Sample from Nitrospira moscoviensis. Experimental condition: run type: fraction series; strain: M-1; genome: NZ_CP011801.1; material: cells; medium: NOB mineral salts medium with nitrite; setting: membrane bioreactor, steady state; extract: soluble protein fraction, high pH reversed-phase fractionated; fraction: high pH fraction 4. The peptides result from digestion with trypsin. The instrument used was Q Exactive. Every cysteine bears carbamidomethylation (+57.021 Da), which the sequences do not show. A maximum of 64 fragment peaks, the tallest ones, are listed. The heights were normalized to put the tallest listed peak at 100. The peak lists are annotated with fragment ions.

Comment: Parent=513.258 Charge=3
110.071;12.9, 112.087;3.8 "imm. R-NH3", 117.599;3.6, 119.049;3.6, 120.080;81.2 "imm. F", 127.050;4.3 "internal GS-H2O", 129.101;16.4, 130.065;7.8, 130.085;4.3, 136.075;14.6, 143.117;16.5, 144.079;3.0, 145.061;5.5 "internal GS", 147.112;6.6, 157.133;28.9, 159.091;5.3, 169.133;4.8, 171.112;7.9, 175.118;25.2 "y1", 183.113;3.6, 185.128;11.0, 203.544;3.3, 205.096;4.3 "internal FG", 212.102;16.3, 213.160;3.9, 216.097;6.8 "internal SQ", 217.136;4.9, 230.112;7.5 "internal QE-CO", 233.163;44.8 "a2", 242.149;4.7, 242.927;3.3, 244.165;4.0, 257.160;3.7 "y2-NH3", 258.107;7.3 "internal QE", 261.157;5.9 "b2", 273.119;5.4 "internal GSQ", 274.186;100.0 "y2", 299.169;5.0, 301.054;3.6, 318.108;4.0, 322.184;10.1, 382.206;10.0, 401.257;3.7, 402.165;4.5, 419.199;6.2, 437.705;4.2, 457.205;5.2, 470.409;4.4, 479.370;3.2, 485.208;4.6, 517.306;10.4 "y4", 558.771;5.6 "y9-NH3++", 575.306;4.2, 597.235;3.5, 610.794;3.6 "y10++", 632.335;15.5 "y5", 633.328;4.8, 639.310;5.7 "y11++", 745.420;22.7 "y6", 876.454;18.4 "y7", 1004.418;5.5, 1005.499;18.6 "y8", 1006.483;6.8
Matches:
#1 LFGSQEMIDKDVR, probability 0.99
Elemental formula: C66H108N18O22S
Theoretical neutral mass: 1536.7606 Da
Share of listed intensity explained: 59%
Order not shown by the fragments: L1-F2, S4-Q5, K10-D11